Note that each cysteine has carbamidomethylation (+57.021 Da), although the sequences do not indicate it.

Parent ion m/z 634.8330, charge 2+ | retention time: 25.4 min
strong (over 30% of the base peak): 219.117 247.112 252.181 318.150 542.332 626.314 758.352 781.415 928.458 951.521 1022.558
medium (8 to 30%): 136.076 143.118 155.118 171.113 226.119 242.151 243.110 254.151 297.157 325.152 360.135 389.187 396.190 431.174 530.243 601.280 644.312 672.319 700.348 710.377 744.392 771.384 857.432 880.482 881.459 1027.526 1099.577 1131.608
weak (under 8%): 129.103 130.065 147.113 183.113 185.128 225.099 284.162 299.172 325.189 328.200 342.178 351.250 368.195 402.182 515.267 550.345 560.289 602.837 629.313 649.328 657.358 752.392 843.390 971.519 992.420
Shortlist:
  M(+15.99)VAAVACAQVPK(+8.01) - 99%
PTMs: oxidation on M1 and a heavy SILAC label on K12
Chemical formula: C47[13C]6H93N13[15N]2O16S2
Theoretical neutral mass: 1267.6508 Da
Precursor mass error: +0.5 ppm
Matched intensity: 50%
Cleavages seen: 8 of 11
Taxon: Homo sapiens
Observed mass: 1267.651 Da
Stretches of unproven order: M1-V2, A8-Q9, P11-K12
Peaks accounted for:
a2 219.117
y10 1022.558
b3 318.150
b2 247.112
y7 781.415
y9 951.521
y2 252.181
y8 880.482
VA-CO internal 143.118
b4 389.187
VA internal 171.113
y6 710.377
b3-CH4SO 254.151
VAA internal 242.151
CAQ internal 360.135
ACAQ internal 431.174
y3 351.250
b2-CH4SO 183.113
AVAC internal 402.182
b4-CH4SO 325.189
AQV internal 299.172
y5 550.345
prec-CH4SO++ 602.837

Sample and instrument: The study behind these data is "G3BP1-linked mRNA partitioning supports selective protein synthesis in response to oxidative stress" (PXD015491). organism=Homo sapiens. The study asks how the stress granule nucleator G3BP1 partitions mRNAs and proteins under arsenite-induced oxidative stress in prostate cancer PC-3 cells. For proteomics, APEX proximity labelling compared heavy SILAC cells expressing APEX-G3BP1 with light SILAC cells expressing empty APEX vector, with or without arsenite. Biotinylated proteins were pulled down with streptavidin and the light and heavy samples were mixed per run. Sample conditions: strain: PC-3; material: cells; extract: streptavidin pull-down of APEX-biotinylated proteins; silac mix: light empty-vector APEX control and heavy APEX-G3BP1. The protease here was trypsin. Acquisition: HCD on Orbitrap Fusion Lumos.